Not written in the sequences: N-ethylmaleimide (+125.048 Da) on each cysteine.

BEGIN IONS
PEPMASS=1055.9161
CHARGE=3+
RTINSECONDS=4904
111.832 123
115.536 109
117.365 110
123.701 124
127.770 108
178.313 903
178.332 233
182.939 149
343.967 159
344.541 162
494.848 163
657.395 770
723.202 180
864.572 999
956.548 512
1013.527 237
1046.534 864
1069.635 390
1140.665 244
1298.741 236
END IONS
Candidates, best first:
1) TLRPLIAVPTTAGTGSETTGTAIADIPQLTAK | low
Neutral mass: 3164.726 Da
Marked peaks:
m/z 657.395: y6
m/z 956.548: y9 +ADI
m/z 1069.635: y10 +I
m/z 1140.665: y11 +A
m/z 1298.741: y13 +GT
m/z 864.572: b8

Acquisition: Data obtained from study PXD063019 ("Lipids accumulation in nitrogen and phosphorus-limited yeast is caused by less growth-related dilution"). Species in the dataset: Yarrowia lipolytica and Rhodotorula toruloides. Sample details: strain: IFO0880; material: cells; method: label-free data-dependent acquisition, Orbitrap Fusion Lumos. Proteins were subjected to digestion with trypsin. MS/MS fragmentation: HCD.